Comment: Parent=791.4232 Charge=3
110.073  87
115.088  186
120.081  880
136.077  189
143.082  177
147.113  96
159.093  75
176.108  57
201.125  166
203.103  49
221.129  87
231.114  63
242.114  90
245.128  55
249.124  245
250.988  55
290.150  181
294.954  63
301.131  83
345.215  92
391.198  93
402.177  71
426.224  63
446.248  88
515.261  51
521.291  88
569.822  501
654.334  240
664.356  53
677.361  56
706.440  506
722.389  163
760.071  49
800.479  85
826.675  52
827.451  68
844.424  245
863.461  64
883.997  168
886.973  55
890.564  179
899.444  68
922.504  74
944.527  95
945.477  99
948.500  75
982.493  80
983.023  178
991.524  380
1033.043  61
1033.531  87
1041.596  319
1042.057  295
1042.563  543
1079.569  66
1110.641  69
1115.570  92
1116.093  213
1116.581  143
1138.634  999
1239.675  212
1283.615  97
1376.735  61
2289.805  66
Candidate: AAFTSELLYHTPPGSPQLAMLK (prob. 0.90)
Modifications: none
Precursor error: +9.8 ppm
Intensity explained: 65%
Backbone bonds with an ion: 12 of 21
Order taken from the database: S5-Y9, G14-S15, P16-Q17, L18-A19, M20-L21
What each peak is: 110.073 is immonium H; 115.088 is a2+; 120.081 is immonium F; 136.077 is immonium Y; 143.082 is b2+; 147.113 is y1+; 221.129 is internal FT-CO; 231.114 is internal FT-H2O; 242.114 is internal PGS; 249.124 is internal FT; 290.150 is b3+; 301.131 is internal YH; 391.198 is b4+; 402.177 is internal YHT; 515.261 is internal LYHT; 521.291 is y10++; 569.822 is y11++; 800.479 is y7+; 899.444 is b17++; 944.527 is y9+; 982.493 is b19-H2O++; 983.023 is y18-NH3++; 991.524 is b19++; 1033.043 is y19-H2O++; 1033.531 is y19-NH3++; 1041.596 is y10+; 1042.057 is y19++; 1042.563 is y19++ 13C; 1115.570 is y20++; 1138.634 is y11+; 1239.675 is y12+; 1376.735 is y13+

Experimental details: Sample from Homo sapiens. Note that fragmentation was by HCD.